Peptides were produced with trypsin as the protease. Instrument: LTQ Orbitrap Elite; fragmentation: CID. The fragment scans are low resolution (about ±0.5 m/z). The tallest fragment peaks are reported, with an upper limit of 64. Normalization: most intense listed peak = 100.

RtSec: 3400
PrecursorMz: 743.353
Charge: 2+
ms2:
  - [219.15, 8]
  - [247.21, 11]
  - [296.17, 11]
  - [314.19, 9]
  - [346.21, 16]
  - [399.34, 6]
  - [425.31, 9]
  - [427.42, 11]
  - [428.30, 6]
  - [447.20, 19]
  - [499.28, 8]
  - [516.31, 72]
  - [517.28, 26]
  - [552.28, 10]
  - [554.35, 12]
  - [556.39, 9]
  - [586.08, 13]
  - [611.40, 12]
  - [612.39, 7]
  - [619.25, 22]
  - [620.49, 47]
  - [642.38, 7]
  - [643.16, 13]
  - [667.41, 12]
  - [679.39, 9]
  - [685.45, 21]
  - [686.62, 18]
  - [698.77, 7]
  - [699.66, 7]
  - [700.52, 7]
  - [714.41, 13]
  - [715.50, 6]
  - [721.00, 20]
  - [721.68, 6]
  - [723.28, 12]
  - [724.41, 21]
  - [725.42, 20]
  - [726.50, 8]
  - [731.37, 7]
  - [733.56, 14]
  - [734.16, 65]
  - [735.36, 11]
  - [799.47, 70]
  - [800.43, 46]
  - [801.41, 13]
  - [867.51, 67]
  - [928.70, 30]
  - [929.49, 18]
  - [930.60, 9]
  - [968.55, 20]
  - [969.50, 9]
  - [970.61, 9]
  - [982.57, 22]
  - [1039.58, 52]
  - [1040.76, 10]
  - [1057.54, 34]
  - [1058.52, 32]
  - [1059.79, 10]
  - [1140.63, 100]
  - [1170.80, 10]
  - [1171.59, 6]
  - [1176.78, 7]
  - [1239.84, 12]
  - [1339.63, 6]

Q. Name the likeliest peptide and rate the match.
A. DMVTGDPAFELYK - 99%

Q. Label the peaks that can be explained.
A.
552.28: y4
867.51: y7
982.57: y8
1039.58: y9
1140.63: y10
620.49: y11++
247.21: b2
346.21: b3
447.20: b4
619.25: b6
1339.63: b12
425.31: y7-H2O++
611.40: y11-H2O++
219.15: a2
734.16: p-H2O++
1040.76: y9 isotope

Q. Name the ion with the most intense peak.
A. Ion: y10. m/z: 1140.63. Corresponds to the last 10 residues (TGDPAFELYK), charge 1+.

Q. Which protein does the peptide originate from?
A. Glycine cleavage system protein H (BAE27_03040, A0A1E7YPW9), residues 121 to 133.